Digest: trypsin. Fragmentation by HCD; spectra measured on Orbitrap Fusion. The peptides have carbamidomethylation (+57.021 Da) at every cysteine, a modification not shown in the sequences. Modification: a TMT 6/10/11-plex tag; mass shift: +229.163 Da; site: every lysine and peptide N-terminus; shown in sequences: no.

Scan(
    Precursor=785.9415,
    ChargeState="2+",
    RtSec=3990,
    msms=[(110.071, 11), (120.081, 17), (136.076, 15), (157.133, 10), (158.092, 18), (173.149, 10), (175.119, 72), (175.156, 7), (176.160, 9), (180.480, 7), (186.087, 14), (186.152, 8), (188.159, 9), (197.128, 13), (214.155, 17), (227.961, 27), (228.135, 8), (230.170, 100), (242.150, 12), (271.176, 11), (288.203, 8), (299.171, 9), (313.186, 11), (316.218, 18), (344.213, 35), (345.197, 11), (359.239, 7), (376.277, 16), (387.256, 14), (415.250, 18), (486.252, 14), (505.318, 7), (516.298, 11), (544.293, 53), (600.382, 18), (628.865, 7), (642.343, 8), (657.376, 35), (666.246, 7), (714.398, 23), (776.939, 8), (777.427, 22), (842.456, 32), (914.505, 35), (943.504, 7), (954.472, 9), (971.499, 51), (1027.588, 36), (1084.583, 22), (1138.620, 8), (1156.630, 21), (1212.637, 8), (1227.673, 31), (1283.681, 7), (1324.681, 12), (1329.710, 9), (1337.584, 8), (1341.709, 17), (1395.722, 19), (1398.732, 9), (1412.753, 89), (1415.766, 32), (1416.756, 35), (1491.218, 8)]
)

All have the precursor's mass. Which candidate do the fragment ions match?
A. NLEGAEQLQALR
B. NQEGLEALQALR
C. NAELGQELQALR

Option C, NAELGQELQALR.

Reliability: high, 99%
What each peak is:
175.119	y_1
288.203	y_2
359.239	y_3
600.382	y_5
914.505	y_8
1027.588	y_9
1156.630	y_10
1227.673	y_11
344.213	b_1
415.250	b_2
544.293	b_3
657.376	b_4
714.398	b_5
842.456	b_6
971.499	b_7
1084.583	b_8
1212.637	b_9
1283.681	b_10
158.092	y_1-NH3
271.176	y_2-NH3
1138.620	y_10-H2O
954.472	b_7-NH3
316.218	a_1
387.256	a_2
516.298	a_3
943.504	a_7
776.939	p-H2O²⁺
777.427	p-NH3²⁺
186.087	internal GQ
214.155	internal LQ-CO
242.150	internal LQ
299.171	internal LGQ
313.186	internal LQA
230.170	intact tag